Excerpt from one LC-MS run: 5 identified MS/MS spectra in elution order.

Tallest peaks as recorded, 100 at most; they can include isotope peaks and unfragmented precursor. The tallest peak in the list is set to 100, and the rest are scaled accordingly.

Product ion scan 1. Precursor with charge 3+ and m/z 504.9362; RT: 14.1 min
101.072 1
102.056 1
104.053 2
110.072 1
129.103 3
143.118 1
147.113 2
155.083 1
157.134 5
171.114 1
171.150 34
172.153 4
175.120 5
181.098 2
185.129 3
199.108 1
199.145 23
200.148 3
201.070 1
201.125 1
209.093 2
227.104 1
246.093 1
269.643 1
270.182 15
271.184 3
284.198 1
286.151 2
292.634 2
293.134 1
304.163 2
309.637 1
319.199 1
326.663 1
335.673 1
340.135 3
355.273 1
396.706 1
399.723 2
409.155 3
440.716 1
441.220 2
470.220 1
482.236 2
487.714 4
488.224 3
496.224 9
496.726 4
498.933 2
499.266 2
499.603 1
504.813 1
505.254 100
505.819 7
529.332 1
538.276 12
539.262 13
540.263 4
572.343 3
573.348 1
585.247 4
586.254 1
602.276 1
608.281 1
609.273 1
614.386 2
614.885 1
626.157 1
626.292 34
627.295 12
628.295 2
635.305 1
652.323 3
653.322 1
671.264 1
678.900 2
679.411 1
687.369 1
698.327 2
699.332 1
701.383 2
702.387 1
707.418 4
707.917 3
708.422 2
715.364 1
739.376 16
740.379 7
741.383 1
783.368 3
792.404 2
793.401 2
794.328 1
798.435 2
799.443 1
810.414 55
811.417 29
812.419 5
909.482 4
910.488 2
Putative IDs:
1. QAMRDIPEGPVTAK: good
Assignments: 101.072 = a1, 102.056 = immonium E, 104.053 = immonium M, 129.103 = y1-H2O, 147.113 = y1, 201.125 = y2-NH3, 292.634 = b5-H2O++, 293.134 = b5-H2O++ 13C, 319.199 = y3, 399.723 = y8++, 470.220 = b4-NH3, 498.933 = precursor-H2O+++, 499.266 = precursor-H2O+++ 13C, 499.603 = precursor-H2O+++ 13C2, 539.262 = b10-H2O++, 572.343 = y6, 573.348 = y6 13C, 585.247 = b5-NH3, 586.254 = b5-NH3 13C, 602.276 = b5, 687.369 = a6, 698.327 = b6-NH3, 699.332 = b6-NH3 13C, 701.383 = y7, 702.387 = y7 13C, 715.364 = b6, 798.435 = y8, 799.443 = y8 13C

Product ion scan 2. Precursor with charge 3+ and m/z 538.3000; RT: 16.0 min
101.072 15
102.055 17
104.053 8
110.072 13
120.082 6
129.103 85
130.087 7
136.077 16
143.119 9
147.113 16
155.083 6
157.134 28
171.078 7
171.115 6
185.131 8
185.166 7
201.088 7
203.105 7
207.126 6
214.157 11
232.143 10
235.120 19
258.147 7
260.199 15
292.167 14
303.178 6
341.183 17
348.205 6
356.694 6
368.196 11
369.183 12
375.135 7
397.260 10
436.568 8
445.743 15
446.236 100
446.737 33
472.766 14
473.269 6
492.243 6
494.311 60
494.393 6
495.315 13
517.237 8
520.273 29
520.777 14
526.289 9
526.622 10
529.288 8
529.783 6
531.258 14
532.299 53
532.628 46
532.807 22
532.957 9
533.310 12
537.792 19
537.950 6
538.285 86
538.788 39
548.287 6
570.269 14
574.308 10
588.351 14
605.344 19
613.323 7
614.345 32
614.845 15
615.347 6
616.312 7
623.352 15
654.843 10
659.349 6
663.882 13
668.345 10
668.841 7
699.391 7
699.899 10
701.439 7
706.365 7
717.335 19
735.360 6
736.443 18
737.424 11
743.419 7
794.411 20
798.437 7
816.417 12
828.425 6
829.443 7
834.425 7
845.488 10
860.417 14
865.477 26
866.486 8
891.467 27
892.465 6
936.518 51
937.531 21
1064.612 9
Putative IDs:
1. QSAVYKAEIEPHLK: firm
Assignments: 101.072 = a1, 102.055 = immonium E, 110.072 = immonium H, 129.103 = y1-H2O, 130.087 = y1-NH3, 136.077 = immonium Y, 143.119 = int AV-CO, 147.113 = y1, 171.115 = int AV, 201.088 = int AE, 207.126 = int PH-CO, 235.120 = int PH, 258.147 = int SAV, 260.199 = y2, 292.167 = int YK, 303.178 = y5-H2O++, 348.205 = int PHL, 368.196 = b4-H2O, 369.183 = b4-NH3, 397.260 = y3, 494.311 = y4, 495.315 = y4 13C, 531.258 = b5-H2O, 532.299 = precursor-H2O+++, 532.628 = precursor-H2O+++ 13C, 532.807 = y9++, 533.310 = y9++ 13C, 605.344 = y5-H2O, 614.345 = y10++, 614.845 = y10++ 13C, 615.347 = y10++ 13C2, 623.352 = y5, 659.349 = b6-H2O, 663.882 = y11++, 668.345 = b12-H2O++, 668.841 = b12-H2O++ 13C, 699.391 = y12++, 699.899 = y12++ 13C, 736.443 = y6, 860.417 = b8-NH3, 865.477 = y7, 866.486 = y7 13C, 936.518 = y8, 1064.612 = y9

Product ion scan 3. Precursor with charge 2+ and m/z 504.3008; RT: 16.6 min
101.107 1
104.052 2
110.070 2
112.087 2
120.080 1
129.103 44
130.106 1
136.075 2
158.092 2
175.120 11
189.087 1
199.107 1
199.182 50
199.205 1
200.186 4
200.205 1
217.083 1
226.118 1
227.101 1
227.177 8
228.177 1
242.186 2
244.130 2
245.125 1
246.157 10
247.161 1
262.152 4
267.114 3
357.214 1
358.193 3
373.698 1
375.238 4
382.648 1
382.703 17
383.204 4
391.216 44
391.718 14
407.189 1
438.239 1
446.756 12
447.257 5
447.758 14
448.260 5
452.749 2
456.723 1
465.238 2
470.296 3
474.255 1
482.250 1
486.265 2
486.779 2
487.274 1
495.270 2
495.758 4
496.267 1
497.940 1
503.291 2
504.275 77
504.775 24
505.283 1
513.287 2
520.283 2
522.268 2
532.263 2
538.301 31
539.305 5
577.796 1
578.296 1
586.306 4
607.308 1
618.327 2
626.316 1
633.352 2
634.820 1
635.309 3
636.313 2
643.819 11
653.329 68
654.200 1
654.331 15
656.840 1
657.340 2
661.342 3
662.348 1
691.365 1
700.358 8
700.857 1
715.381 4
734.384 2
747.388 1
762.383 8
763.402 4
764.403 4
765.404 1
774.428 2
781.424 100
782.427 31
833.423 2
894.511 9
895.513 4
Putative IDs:
1. LIKDYLSR: firm
Assignments: 101.107 = immonium K, 112.087 = immonium R-NH3, 136.075 = immonium Y, 158.092 = y1-NH3, 175.120 = y1, 199.182 = a2, 200.186 = a2 13C, 227.177 = b2, 242.186 = int IK, 244.130 = int KD, 245.125 = y2-NH3, 262.152 = y2, 357.214 = int IKD, 375.238 = y3, 382.703 = y6-NH3++, 383.204 = y6-NH3++ 13C, 391.216 = y6++, 391.718 = y6++ 13C, 447.758 = y7++, 448.260 = y7++ 13C, 470.296 = b4, 520.283 = int IKDY, 538.301 = y4, 539.305 = y4 13C, 653.329 = y5, 654.331 = y5 13C, 764.403 = y6-NH3, 765.404 = y6-NH3 13C, 781.424 = y6, 782.427 = y6 13C, 894.511 = y7, 895.513 = y7 13C

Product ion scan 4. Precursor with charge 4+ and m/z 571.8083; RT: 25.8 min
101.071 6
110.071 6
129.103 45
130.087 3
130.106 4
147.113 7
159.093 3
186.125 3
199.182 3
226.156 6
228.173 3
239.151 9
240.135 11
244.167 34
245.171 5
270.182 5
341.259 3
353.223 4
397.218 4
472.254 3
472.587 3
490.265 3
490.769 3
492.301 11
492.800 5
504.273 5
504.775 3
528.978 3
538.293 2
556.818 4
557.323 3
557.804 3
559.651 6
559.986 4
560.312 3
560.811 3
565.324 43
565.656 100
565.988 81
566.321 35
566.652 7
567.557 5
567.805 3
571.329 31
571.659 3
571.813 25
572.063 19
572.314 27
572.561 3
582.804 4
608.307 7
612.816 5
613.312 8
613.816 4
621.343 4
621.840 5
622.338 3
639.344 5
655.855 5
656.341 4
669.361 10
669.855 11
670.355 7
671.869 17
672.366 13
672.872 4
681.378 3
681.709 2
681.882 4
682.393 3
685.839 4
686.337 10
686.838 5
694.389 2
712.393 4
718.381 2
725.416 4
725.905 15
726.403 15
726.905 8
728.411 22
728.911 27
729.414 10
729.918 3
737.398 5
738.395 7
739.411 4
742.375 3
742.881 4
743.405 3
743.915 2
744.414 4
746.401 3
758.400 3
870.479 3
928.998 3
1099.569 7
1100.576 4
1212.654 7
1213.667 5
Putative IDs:
1. GGQGKVEITHILEEGKGEFAGK: good
Assignments: 101.071 = immonium Q, 110.071 = immonium H, 129.103 = y1-H2O, 130.087 = y1-NH3, 130.106 = y1-H2O 13C, 147.113 = y1, 186.125 = y2-H2O, 397.218 = y8++, 472.254 = y13+++, 472.587 = y13+++ 13C, 504.273 = b10++, 504.775 = b10++ 13C, 559.651 = b16+++, 559.986 = b16+++ 13C, 560.811 = b11++, 567.557 = precursor-NH3++++, 567.805 = precursor-NH3++++ 13C, 582.804 = y11++, 608.307 = y6, 639.344 = y12++, 656.341 = b7, 681.378 = y19+++, 681.709 = y19+++ 13C, 681.882 = b13++, 737.398 = b14-H2O++, 746.401 = b14++, 758.400 = y14++, 870.479 = b9, 928.998 = y17++

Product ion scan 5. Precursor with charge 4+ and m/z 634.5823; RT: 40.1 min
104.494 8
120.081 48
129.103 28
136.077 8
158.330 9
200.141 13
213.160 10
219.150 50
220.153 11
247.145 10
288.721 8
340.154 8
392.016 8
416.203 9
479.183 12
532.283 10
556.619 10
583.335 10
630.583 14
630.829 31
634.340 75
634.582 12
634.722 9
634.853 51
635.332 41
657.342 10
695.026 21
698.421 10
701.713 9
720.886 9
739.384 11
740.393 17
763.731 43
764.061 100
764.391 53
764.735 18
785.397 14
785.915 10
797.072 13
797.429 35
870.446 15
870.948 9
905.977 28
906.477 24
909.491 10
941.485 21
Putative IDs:
1. FVADYEIKFGESHGEKPAPTGKK: good
Assignments: 120.081 = immonium F, 129.103 = y1-H2O, 136.077 = immonium Y, 219.150 = a2, 220.153 = a2 13C, 247.145 = b2, 634.582 = precursor++++, 698.421 = y7, 701.713 = y19+++, 763.731 = y21+++, 764.061 = y21+++ 13C, 764.391 = y21+++ 13C2, 785.397 = y15++, 797.072 = b22+++, 905.977 = y17++, 906.477 = y17++ 13C

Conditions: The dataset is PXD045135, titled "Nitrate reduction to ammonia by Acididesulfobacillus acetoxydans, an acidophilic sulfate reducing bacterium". Taxon: Acididesulfobacillus acetoxydans. Cells sonicated, proteins reduced, alkylated, captured by protein aggregation capture, trypsin digested, C8 cleanup; nanoLC EASY-nLC1000 C18 50 min gradient, Orbitrap Exploris 480 DDA, MaxQuant LFQ. Digestion enzyme: trypsin. MS instrument: Orbitrap Exploris 480 | fragmentation: HCD.